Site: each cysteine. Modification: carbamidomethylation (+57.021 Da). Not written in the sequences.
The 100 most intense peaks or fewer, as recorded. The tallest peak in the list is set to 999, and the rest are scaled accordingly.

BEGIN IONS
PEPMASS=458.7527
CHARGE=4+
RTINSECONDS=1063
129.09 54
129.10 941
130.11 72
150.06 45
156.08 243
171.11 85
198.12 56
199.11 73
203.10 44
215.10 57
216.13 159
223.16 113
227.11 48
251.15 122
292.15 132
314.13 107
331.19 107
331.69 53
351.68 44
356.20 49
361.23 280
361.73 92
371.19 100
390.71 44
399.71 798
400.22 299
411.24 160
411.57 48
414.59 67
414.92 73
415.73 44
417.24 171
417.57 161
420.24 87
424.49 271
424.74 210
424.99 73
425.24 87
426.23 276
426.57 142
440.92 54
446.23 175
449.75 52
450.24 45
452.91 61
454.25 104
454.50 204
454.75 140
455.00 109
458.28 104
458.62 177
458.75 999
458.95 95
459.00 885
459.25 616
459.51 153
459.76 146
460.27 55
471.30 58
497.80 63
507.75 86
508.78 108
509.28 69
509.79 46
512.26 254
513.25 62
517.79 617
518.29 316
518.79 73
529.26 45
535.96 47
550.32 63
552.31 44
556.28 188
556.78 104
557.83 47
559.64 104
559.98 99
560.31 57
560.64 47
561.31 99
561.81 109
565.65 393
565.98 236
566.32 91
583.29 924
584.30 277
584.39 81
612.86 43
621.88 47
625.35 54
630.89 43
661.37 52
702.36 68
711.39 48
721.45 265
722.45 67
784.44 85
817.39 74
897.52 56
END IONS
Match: HIRVSKPTDSKAERAH
Match confidence: firm
Formula: C77H130N28O24 | Intensity explained: 74% | Protein match: Aspartate--tRNA ligase, mitochondrial (DARS2, Q6PI48) | Position in protein: 630-645 | Species: Homo sapiens | Order taken from the database: R3-K6, T8-D9, E13-R14
Assigned peaks: p 4+ 458.75 | y5 583.29 | p 4+ iso1 459.00 | y7 2+ 399.71 | b9 2+ 517.79 | p 4+ iso2 459.25 | y15 3+ 565.65 | b9 2+ iso1 518.29 | y7 2+ iso1 400.22 | b6 2+ 361.23 | y5 iso1 584.30 | y15 4+ 424.49 | b6 721.45 | y4 512.26 | y1 156.08 | y15 3+ iso1 565.98 | y15 4+ iso1 424.74 | p-NH3 4+ 454.50 | y10 2+ 556.28 | b11 3+ 417.24 | b11 3+ iso1 417.57 | SK internal 216.13 | p-NH3 4+ iso1 454.75 | y5 2+ 292.15 | b2 251.15 | a2 223.16 | b10 2+ iso1 561.81 | p-NH3 4+ iso2 455.00 | b9-H2O 2+ 508.78 | PTD internal 314.13 | p-H2O 4+ 454.25 | y10 2+ iso1 556.78 | b15 3+ 559.64 | y10 3+ 371.19 | b15 3+ iso1 559.98 | b10 2+ 561.31 | b6 2+ iso1 361.73 | y15 3+ iso2 566.32 | y15 4+ iso3 425.24 | y9 2+ 507.75 | PT-CO internal 171.11 | b9 2+ iso2 518.79 | y15 4+ iso2 424.99 | PT internal 199.11 | b9-H2O 2+ iso1 509.28 | b6 iso1 722.45 | RVSK internal 471.30 | b15 3+ iso2 560.31 | SK-H2O internal 198.12 | b12 3+ 440.92 | b11 2+ 625.35 | y6 2+ 356.20 | y2 227.11 | y6 711.39 | b14 3+ 535.96 | b15 3+ iso3 560.64 | b9-H2O 2+ iso2 509.79 | PTDSK internal 529.26 | y7-H2O 2+ 390.71 | b10-H2O 2+ 552.31

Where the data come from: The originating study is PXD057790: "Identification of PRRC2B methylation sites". The sample comes from Homo sapiens. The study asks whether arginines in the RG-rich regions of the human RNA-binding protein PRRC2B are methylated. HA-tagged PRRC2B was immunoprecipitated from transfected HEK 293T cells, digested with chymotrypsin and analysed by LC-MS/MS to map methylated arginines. The sample: strain: HEK 293T; extract: chymotrypsin digest. Digestion enzyme: chymotrypsin. Mass spectrometer: Q Exactive. Fragmentation method: HCD.